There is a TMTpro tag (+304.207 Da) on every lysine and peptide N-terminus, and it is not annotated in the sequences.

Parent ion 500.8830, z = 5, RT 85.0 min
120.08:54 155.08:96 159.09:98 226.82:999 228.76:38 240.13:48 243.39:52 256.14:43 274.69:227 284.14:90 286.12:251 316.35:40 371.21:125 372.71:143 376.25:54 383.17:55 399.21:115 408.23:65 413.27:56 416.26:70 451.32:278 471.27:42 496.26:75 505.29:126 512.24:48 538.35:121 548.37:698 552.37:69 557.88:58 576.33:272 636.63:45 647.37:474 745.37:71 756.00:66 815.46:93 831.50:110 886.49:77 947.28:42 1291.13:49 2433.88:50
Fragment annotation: {"y1 +K": 451.32, "y2 +P": 548.37, "y2++": 274.69, "y4 +PW": 831.50, "y4++": 416.26, "b1 +A": 376.25, "b2 +E": 505.29, "b3 +A": 576.33, "b4 +A": 647.37, "b6 +PA": 815.46, "b7 +A": 886.49, "int PG": 155.08, "int AAP": 240.13, "int PW-CO": 256.14, "int PW": 284.14, "int PGM": 286.12, "int IPGM": 399.21, "int PGMLP": 496.26, "Imm-W": 159.09}
Proposed peptide: AEAAPAATGGGIPGMLPWPK
Conf.: 0.90
Molecular formula: C102[13C]14H184N24[15N]4O30S; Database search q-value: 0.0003; Neutral mass: 2499.379 Da; Stretches of unproven order: P5-A6, T8-L16, P17-W18

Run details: Peptides were produced with trypsin as the protease. MS used: Orbitrap Fusion Lumos.